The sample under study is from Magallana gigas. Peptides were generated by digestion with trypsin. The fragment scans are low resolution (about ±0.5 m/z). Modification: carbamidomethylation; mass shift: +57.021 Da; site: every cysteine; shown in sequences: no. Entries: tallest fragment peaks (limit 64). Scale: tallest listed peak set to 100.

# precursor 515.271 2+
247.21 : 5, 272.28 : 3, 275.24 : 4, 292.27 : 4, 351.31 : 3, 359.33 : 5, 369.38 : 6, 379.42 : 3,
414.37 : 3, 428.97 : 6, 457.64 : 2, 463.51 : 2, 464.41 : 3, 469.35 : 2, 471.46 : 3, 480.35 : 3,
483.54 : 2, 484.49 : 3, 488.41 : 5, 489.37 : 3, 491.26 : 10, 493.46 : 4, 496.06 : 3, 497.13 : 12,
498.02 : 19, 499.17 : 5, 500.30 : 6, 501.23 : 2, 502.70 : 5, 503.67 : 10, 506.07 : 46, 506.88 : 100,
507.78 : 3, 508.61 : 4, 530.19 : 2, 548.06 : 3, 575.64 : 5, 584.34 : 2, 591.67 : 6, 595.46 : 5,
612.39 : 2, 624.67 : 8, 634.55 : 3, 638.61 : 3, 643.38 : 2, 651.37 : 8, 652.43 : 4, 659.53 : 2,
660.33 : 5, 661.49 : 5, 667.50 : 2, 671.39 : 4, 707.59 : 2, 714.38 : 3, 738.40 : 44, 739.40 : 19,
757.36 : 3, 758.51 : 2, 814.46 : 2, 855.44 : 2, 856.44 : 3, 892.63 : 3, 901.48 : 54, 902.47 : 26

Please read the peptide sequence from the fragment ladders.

Precursor: m/z 515.271; charge: 2+; neutral mass: 1028.527 Da.

y-ion series, C-terminus onward, starting at 19.018 (water plus a proton):
y? 359.33: +340.31 = an unread stretch
y? 488.41: +129.08 = E
y? 651.37: +162.96 = Y
y? 738.40: +87.03 = S
y? 901.48: +163.08 = Y
Remainder from the last y ion to MH+: 128.05 = K/Q

Stepping through the b ions from the N-terminus, beginning from a proton (1.007):
b2 292.27: +291.26 = possibly C(+57.02) + M, or K/Q + Y
b? 671.39: +379.12 = an unread stretch
b? 855.44: +184.05 = possibly A + L/I, or P + S
What remains between the final b ion and the whole peptide (MH+, less water)? 156.08 = R

Combined: (K/Q)YSYE<gap 184.05>R. These steps give only the mass of each gap.

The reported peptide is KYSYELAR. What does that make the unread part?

184.05 = LA (calculated 184.121)
Peptide mass: 1028.529 Da (calculated).

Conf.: 99%
Annotation: 275.24 b2-NH3, 292.27 b2, 351.31 a3, 359.33 y3, 488.41 y4, 506.07 prec-H2O++, 643.38 a5, 651.37 y5, 652.43 y5 iso1, 671.39 b5, 738.40 y6, 739.40 y6 iso1, 855.44 b7, 901.48 y7, 902.47 y7 iso1